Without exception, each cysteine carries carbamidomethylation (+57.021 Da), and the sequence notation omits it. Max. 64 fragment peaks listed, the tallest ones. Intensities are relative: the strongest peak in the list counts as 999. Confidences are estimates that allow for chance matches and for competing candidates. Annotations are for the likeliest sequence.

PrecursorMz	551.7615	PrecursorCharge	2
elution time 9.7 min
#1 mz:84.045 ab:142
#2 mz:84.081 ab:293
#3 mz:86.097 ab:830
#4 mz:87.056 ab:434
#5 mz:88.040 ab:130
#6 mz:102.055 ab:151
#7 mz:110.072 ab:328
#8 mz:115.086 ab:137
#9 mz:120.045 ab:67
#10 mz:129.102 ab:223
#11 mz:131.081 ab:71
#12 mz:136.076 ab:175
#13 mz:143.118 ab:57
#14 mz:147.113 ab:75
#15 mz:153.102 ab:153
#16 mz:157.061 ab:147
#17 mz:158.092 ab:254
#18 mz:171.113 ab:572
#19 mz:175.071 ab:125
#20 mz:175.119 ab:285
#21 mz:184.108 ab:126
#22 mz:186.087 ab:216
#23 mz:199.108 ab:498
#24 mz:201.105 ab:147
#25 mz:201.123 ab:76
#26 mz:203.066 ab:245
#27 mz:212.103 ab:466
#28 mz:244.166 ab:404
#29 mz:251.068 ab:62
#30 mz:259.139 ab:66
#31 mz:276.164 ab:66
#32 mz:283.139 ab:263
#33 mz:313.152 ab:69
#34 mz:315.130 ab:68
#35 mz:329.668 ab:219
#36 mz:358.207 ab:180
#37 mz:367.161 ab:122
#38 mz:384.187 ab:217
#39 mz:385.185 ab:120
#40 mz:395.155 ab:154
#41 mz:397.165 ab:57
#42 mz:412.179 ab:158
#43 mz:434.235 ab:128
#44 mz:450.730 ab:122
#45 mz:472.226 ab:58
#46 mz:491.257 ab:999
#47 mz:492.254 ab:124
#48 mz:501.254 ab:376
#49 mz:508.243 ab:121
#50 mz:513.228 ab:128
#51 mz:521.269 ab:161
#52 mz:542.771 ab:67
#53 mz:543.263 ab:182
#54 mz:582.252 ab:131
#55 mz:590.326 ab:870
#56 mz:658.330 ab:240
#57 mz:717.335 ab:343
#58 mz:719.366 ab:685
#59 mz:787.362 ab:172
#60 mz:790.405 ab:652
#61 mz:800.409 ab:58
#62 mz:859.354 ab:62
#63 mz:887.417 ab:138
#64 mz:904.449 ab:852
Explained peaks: immonium E-H2O (84.045), immonium K-NH3 (84.081), immonium L/I (86.097), immonium N (87.056), immonium D (88.040), immonium E (102.055), immonium H (110.072), y1-H2O (129.102), immonium Y (136.076), y1 (147.113), a2 (175.071), b2 (203.066), y2 (244.166), y5^2 (329.668), y3 (358.207), y6-H2O^2 (385.185), y7^2 (450.730), y8^2 (508.243), y4 (521.269), b5 (582.252), y5 (658.330), y6 (787.362), b7 (859.354)
Peptide: SDLEHYNPK - 0.99
Modifications: none
Monoisotopic mass: 1101.5091 Da
Precursor error: -0.6 ppm
Matched intensity: 33%
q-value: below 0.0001
From protein: Lipoprotein (MXAN_5757, Q1D0C9)
Order not fixed by the main ion series: none

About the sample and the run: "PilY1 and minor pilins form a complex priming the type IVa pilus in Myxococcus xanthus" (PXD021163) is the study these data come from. Origin (species): Myxococcus xanthus DK 1622. Sample conditions: strain: DK1622 derivative. Proteins were digested with trypsin. Instrument for these spectra: Q Exactive.